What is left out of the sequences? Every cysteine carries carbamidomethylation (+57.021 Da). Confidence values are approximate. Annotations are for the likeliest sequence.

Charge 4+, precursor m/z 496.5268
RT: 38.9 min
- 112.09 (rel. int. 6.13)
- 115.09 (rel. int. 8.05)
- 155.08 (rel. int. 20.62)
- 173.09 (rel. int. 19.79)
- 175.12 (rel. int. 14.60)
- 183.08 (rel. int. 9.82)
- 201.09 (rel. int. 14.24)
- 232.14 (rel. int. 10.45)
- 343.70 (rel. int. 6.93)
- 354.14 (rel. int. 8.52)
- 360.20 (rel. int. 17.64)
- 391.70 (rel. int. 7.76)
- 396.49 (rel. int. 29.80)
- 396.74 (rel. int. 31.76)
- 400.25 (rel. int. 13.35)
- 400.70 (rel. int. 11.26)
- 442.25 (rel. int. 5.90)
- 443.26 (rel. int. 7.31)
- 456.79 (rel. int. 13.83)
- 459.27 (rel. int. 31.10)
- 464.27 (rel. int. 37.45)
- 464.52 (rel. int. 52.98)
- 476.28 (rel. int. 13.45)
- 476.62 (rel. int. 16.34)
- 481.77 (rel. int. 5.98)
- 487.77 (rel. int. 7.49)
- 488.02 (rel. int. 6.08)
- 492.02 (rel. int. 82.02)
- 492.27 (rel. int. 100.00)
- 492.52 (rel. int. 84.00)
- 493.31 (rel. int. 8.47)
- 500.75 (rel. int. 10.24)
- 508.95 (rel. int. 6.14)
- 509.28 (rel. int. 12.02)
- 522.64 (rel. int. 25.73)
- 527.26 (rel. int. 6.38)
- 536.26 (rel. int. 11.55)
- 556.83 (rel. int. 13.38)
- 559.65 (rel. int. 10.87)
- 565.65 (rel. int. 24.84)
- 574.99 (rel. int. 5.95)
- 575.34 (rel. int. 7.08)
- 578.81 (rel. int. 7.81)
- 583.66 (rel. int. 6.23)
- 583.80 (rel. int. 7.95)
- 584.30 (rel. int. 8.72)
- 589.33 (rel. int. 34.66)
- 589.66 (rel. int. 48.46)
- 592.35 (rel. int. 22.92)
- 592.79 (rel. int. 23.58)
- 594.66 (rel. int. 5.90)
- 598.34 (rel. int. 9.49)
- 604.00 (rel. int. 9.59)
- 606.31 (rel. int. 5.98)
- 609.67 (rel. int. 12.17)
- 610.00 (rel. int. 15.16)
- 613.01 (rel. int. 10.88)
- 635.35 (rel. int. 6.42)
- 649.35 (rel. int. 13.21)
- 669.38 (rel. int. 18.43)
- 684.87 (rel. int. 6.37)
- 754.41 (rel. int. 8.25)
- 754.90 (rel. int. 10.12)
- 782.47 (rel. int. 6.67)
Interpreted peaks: {"imm. R-NH3": 112.09, "a_2": 173.09, "y_1": 175.12, "b_2-H2O": 183.08, "b_2": 201.09, "y_2": 232.14, "y_6^2": 343.70, "y_3": 360.20, "b_7-H2O^2": 391.70, "y_7^2": 400.25, "b_7^2": 400.70, "y_8^2": 456.79, "y_4": 459.27, "y_17^4": 464.27, "y_17^4 isotope": 464.52, "y_13^3": 476.28, "y_13^3 isotope": 476.62, "prec-H2O^4": 492.02, "prec-NH3^4": 492.27, "b_9^2": 500.75, "b_14^3": 508.95, "b_10-H2O^2": 527.26, "b_10^2": 536.26, "y_10^2": 556.83, "b_11-H2O^2": 583.80, "b_11-H2O^2 isotope": 584.30, "y_11^2": 592.35, "y_5-NH3": 598.34, "b_12^2": 649.35, "y_6-NH3": 669.38, "b_13^2": 684.87, "b_14-NH3^2": 754.41, "b_14-NH3^2 isotope": 754.90, "y_7-NH3": 782.47}
Call: EAAERSRAEALLARVQGR
Certainty: 99%
Could also be: none close
Mods: none
Elemental formula: C81H143N31O27
Calculated mass: 1982.0770 Da
Precursor error: +0.6 ppm
Share of listed intensity explained: 56%
Bond coverage: 14 of 17
Source protein: Leukocyte receptor cluster member 1 (LENG1, Q96BZ8)
Order taken from the database: A3-R5, S6-R7

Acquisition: The sample derives from Homo sapiens. Proteins were proteolysed with trypsin. Fragmentation was carried out by HCD.